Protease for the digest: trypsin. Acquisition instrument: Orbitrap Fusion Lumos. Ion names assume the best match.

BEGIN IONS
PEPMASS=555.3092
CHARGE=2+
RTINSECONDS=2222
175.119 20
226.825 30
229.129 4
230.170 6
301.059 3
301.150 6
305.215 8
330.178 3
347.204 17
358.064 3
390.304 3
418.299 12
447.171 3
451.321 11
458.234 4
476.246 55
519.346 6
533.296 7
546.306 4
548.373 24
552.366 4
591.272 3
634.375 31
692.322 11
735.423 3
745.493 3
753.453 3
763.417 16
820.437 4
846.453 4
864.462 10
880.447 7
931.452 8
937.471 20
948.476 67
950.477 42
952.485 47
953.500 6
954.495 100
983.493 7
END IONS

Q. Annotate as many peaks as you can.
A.
| m/z | ion |
|---|---|
| 175.119 | y1 |
| 347.204 | y3 |
| 476.246 | y4 |
| 591.272 | y5 |
| 692.322 | y6 |
| 418.299 | b1 |
| 519.346 | b2 |
| 634.375 | b3 |
| 763.417 | b4 |
| 864.462 | b5 |
| 229.129 | y2-NH3 |
| 330.178 | y3-NH3 |
| 458.234 | y4-H2O |
| 846.453 | b5-H2O |
| 390.304 | a1 |
| 735.423 | a4 |
| 546.306 | precursor-H2O^2 |
| 447.171 | int. TDET |
| 305.215 | whole tag |

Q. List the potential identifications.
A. {"[TMTpro]-LTDETAR": "99%"}

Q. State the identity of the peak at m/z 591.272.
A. The ion at m/z 591.272 is y5, corresponding to the last 5 residues (DETAR), charge 1+.

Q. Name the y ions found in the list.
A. y1, y3, y4, y5 and y6.

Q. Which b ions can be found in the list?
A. b1, b2, b3, b4 and b5.